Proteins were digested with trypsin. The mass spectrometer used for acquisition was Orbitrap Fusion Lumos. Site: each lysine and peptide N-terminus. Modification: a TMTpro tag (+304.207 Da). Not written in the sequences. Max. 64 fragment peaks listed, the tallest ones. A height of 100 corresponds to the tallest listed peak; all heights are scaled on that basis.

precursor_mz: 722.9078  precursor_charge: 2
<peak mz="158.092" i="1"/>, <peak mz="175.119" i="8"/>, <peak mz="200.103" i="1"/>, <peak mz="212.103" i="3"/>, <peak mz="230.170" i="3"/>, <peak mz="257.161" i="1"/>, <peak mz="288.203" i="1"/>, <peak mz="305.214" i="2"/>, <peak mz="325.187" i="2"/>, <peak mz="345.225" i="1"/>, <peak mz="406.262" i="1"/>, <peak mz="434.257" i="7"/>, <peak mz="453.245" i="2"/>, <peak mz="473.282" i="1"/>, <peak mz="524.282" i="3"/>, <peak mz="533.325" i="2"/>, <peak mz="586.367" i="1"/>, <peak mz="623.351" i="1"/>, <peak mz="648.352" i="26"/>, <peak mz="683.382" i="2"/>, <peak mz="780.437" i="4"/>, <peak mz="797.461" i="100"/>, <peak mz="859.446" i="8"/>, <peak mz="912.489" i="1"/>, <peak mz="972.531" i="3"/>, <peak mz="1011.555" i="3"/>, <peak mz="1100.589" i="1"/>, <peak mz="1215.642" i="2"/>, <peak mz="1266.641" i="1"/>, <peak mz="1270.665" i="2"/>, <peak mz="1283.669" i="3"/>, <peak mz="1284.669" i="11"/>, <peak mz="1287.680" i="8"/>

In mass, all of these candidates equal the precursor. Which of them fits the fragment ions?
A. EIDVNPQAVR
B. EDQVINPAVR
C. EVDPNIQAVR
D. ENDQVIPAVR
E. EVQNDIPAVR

The peptide is EVDPNIQAVR (C). Ion matches (b and y): 7 for A, 5 for B, 13 for C, 5 for D and 7 for E.

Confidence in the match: 0.99
Labelled peaks:
175.119  y1+ +R
345.225  y3+ +AV
473.282  y4+ +Q
586.367  y5+ +I
797.461  y7+ +PN
912.489  y8+ +D
1011.555  y9+ +V
434.257  b1+ +E
533.325  b2+ +V
648.352  b3+ +D
859.446  b5+ +PN
972.531  b6+ +I
1100.589  b7+ +Q
158.092  y1-NH3+
257.161  y2-NH3+
683.382  y6-NH3+
780.437  y7-NH3+
406.262  a1+
200.103  internal-QA
212.103  internal-PN
325.187  internal-PNI
453.245  internal-PNIQ
524.282  internal-PNIQA
623.351  internal-PNIQAV
305.214  tag ion